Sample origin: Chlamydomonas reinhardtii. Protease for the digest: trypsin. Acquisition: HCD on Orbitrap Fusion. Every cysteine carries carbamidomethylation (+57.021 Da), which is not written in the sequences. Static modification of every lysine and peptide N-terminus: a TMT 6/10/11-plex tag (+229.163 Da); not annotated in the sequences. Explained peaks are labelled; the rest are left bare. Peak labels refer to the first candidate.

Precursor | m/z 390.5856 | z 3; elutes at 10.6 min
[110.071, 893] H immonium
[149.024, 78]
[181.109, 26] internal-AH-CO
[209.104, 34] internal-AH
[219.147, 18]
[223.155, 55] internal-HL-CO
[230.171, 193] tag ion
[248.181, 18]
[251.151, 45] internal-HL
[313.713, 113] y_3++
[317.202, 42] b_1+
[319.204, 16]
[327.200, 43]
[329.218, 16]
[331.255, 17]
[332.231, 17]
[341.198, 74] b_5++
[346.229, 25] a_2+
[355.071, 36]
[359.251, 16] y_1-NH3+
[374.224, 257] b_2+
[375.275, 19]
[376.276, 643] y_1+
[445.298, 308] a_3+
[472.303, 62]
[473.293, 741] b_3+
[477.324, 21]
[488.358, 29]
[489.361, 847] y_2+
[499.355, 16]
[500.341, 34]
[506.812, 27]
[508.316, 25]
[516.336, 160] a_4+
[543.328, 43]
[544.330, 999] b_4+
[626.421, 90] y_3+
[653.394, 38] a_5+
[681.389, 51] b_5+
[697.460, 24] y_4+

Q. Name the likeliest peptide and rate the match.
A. SGVAHLK
Confidence: 0.99